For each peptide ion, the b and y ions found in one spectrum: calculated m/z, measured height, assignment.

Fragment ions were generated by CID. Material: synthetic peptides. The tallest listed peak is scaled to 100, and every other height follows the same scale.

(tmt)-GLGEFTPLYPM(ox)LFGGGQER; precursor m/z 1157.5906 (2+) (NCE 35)
400.276 7 b2
457.297 5 b3
489.242 4 y4
546.263 2 y5
586.340 42 b4
603.284 14 y6
733.408 37 b5
750.353 9 y7
791.390 4 y14 2+
834.456 100 b6
863.437 7 y8
931.509 6 b7
1010.472 2 y9
1044.593 59 b8
1107.525 70 y10
1207.656 87 b9
1270.589 22 y11
1304.709 2 b10
1383.673 3 y12
1451.744 2 b11
1480.725 66 y13
1564.828 8 b12
1581.773 14 y14
1711.897 7 b13
1728.841 15 y15
1768.918 2 b14
1825.940 2 b15
1857.884 3 y16
1914.906 3 y17

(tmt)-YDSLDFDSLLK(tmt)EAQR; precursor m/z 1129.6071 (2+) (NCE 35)
374.215 5 y3
393.234 3 b1
503.257 6 y4
508.260 35 b2
587.361 9 y8 2+
595.292 6 b3
644.875 1 y9 2+
708.377 7 b4
718.409 14 y10 2+
775.922 1 y11 2+
823.404 71 b5
832.464 1 y12 2+
860.515 9 y5
875.980 67 y13 2+
878.482 3 b11 2+
933.494 7 y14 2+
943.003 6 b12 2+
970.472 6 b6
973.599 8 y6
978.522 3 b13 2+
1042.551 13 b14 2+
1085.499 96 b7
1086.683 48 y7
1172.531 5 b8
1173.715 100 y8
1285.615 2 b9
1288.742 12 y9
1398.699 7 b10
1435.811 61 y10
1550.838 8 y11
1663.922 3 y12
1750.954 29 y13
1755.957 6 b11
1865.981 4 y14
1885.000 6 b12
1956.037 2 b13

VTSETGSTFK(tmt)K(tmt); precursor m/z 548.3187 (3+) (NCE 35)
201.123 6 b2
367.270 15 y2 2+
376.276 14 y1
417.198 5 b4
440.805 20 y3 2+
491.328 12 y4 2+
518.246 7 b5
534.845 22 y5 2+
563.355 38 y6 2+
575.267 3 b6
613.879 45 y7 2+
634.340 8 b10 2+
662.299 2 b7
678.400 14 y8 2+
721.916 100 y9 2+
763.347 4 b8
772.440 6 y10 2+

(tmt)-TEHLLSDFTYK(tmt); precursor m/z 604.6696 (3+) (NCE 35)
299.163 15 b3 2+
355.705 23 b4 2+
376.276 25 y1
412.247 24 b5 2+
455.763 14 b6 2+
460.260 4 b2
513.277 100 b7 2+
539.339 49 y2
551.803 2 y7 2+
586.811 39 b8 2+
597.319 12 b3
637.335 31 b9 2+
640.387 45 y3
710.403 24 b4
718.867 2 b10 2+
787.455 20 y4
823.488 5 b5
902.482 10 y5
989.514 15 y6
1025.547 2 b7
1102.598 2 y7

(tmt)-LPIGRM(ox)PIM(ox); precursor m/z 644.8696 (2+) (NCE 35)
343.254 83 b1
376.190 5 y3
383.760 1 b5 2+
425.220 1 y7 2+
440.307 1 b2
457.278 6 b6 2+
473.746 3 y8 2+
523.225 2 y4
553.391 5 b3
562.347 17 b8 2+
736.348 4 y6
766.514 5 b5
849.432 2 y7
913.549 2 b6
946.485 100 y8
1123.686 2 b8

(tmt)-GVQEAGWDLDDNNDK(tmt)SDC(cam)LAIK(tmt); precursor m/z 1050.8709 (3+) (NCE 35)
376.276 46 y1
386.260 4 b2
474.773 46 y6 2+
489.360 19 y2
514.319 8 b3
560.397 12 y3
643.361 19 b4
673.481 15 y4
696.918 96 y8 2+
714.398 12 b5
754.431 12 y9 2+
771.420 100 b6
811.453 15 y10 2+
833.512 50 y5
868.474 92 y11 2+
925.988 77 y12 2+
948.539 23 y6
957.499 27 b7
983.501 15 y13 2+
1035.571 50 y7
1040.043 38 y14 2+
1058.521 4 b15 2+
1072.526 42 b8
1097.557 23 y15 2+
1102.037 46 b16 2+
1159.551 69 b17 2+
1190.596 19 y16 2+
1219.107 19 y17 2+
1239.566 8 b18 2+
1254.626 27 y18 2+
1296.108 12 b19 2+
1300.637 50 b10
1319.147 12 y19 2+
1331.626 27 b20 2+
1383.176 4 y20 2+
1388.168 15 b21 2+
1392.828 8 y8
1415.664 46 b11
1432.710 12 y21 2+
1643.750 8 b13
1758.777 35 b14

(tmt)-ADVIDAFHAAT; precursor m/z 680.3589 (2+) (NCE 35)
262.140 2 y3
399.199 5 y4
416.234 5 b2
515.303 2 b3
546.267 1 y5
549.793 100 b8 2+
585.311 69 b9 2+
617.304 8 y6
620.830 79 b10 2+
628.387 2 b4
743.414 19 b5
814.451 8 b6
944.484 3 y9
961.519 29 b7
1098.578 1 b8

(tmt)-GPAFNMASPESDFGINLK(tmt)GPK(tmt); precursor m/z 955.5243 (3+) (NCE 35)
287.192 2 b1
376.276 8 y1
444.308 4 y4 2+
455.282 6 b3
473.328 11 y2
500.850 5 y5 2+
530.350 27 y3
557.871 16 y6 2+
602.350 7 b4
614.413 3 y7 2+
642.924 7 y8 2+
716.393 100 b5
773.971 3 y10 2+
817.488 22 y11 2+
847.433 17 b6
882.009 2 y12 2+
887.608 23 y4
918.471 27 b7
930.535 41 y13 2+
974.051 16 y14 2+
1000.692 11 y5
1005.503 39 b8
1009.570 12 y15 2+
1075.090 8 y16 2+
1114.735 21 y6
1132.111 11 y17 2+
1168.111 42 b18 2+
1196.622 17 b19 2+
1205.646 7 y18 2+
1227.819 2 y7
1231.598 10 b10
1241.164 1 y19 2+
1245.149 4 b20 2+
1284.840 8 y8
1289.691 8 y20 2+
1318.630 14 b11
1431.909 4 y9
1433.657 25 b12
1546.936 2 y10
1580.725 2 b13
1633.968 1 y11
1637.747 2 b14
1750.831 2 b15
1860.063 3 y13
1864.874 1 b16
1947.095 1 y14
1977.958 1 b17